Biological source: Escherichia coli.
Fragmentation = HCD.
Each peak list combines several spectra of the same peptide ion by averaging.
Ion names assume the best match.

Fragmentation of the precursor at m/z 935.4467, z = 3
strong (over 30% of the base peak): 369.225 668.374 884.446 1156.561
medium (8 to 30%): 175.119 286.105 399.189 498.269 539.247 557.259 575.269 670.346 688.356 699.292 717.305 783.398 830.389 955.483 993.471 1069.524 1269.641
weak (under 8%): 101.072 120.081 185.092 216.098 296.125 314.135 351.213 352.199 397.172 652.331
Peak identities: y1+ +R at 175.119 | y3+ +PP at 369.225 | y4+ +E at 498.269 | y6+ +GI at 668.374 | y7+ +N(deam) at 783.398 | y8+ +T at 884.446 | y9+ +A at 955.483 | y10+ +N at 1069.524 | y11+ +S at 1156.561 | y12+ +I at 1269.641 | y19++ at 993.471 | b6+ at 575.269 | b7+ +L at 688.356 | y3-H2O+ at 351.213 | y3-NH3+ at 352.199 | b3-H2O+ at 286.105 | b4-H2O+ at 399.189 | b6-H2O+ at 557.259 | b7-H2O+ at 670.346 | int. PS at 185.092 | int. SQ at 216.098 | int. PSE-H2O at 296.125 | int. PSE at 314.135 | imm. Q at 101.072
Match: N(deam)STLSALMPSETSSQISNATN(deam)GIEPPR (confidence 0.99)
Formula: C115H190N32O47S
Intensity explained: 88%
Protein: Ribonucleoside-diphosphate reductase 1 subunit alpha (nrdA, P00452)
Position in protein: 613-639
Organism: Escherichia coli